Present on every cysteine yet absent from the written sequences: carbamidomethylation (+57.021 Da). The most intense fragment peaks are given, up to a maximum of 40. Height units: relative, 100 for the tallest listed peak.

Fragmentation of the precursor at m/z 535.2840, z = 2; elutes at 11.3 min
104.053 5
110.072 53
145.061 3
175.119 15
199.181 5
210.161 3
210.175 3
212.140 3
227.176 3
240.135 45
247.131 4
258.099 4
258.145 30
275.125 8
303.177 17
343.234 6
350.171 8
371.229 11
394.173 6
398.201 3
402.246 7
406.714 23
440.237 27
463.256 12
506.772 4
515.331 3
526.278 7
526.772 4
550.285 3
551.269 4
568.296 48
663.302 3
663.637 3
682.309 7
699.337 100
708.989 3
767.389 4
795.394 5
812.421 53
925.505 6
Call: GSLLMQHQR
How sure: very high, 99%
Molecular formula: C44H76N16O13S; Theoretical neutral mass: 1068.5498 Da; Error: +3.4 ppm; Explained intensity: 91%; Bond coverage: 8 of 8; Precursor neutral mass: 1068.553 Da; Stretches of unproven order: none
Annotated peaks:
104.053 5 M immonium
110.072 53 H immonium
145.061 3 b2
175.119 15 y1
199.181 5 int(LL-CO)
210.161 3 ?
210.175 3 ?
212.140 3 ?
227.176 3 int(LL)
240.135 45 b3-H2O
247.131 4 ?
258.099 4 ?
258.145 30 b3
275.125 8 ?
303.177 17 y2
343.234 6 a4
350.171 8 y5++
371.229 11 b4
394.173 6 ?
398.201 3 y6-NH3++
402.246 7 ?
406.714 23 y6++
440.237 27 y3
463.256 12 y7++
506.772 4 y8++
515.331 3 ?
526.278 7 precursor-H2O++
526.772 4 precursor-NH3++
550.285 3 y4-H2O
551.269 4 y4-NH3
568.296 48 y4
663.302 3 ?
663.637 3 ?
682.309 7 y5-NH3
699.337 100 y5
708.989 3 ?
767.389 4 b7
795.394 5 y6-NH3
812.421 53 y6
925.505 6 y7

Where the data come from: organism=Homo sapiens. Conditions of this sample: strain: U2OS; material: cells; method: Q Exactive HF; fraction: F5. Proteolytic enzyme: trypsin. Method used for fragmentation: HCD.